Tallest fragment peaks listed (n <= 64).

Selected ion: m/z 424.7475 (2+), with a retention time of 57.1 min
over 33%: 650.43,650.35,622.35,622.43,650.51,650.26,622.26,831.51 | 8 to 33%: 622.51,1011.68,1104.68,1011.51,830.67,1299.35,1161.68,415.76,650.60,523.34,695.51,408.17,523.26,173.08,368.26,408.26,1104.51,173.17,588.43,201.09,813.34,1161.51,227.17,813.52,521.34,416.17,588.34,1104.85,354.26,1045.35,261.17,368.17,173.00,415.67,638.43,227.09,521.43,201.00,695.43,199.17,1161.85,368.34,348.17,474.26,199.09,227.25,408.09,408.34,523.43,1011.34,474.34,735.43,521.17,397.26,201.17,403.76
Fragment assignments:
ion	m/z
a2	199.17
b2	227.17
y2	261.17
y6^2	368.26
precursor-H2O^2	415.76
y4	523.34
b5	588.43
y5	622.35
y6	735.43
Best hit: LLVFDNK [tentative]
Observed mass: 847.480 Da

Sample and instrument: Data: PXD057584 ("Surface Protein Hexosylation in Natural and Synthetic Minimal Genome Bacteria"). Species listed for the study: Mycoplasmoides genitalium G37 and Mycoplasma mycoides subsp. capri str. GM12. Stationary-phase cells grown in SP4 with maltose, PBS-washed, osmotically lysed, membranes pelleted at 36,000 x g; Rapigest, reduction/alkylation, trypsin/Lys-C digest, C18 cleanup; nanoLC C18 on Orbitrap Velos Pro, top-18 CID DDA. Experimental condition: strain: JCVI-Syn3A; material: membrane-enriched cell fraction; genotype: synthetic minimal genome; medium: SP4 medium with 3 mg/mL maltose; time: stationary phase; extract: trypsin/Lys-C digest, C18 cleanup. Protein cleavage by trypsin. What were the spectra measured on? LTQ Orbitrap Velos Pro. Fragments were measured at unit resolution, so match them within 0.5 m/z.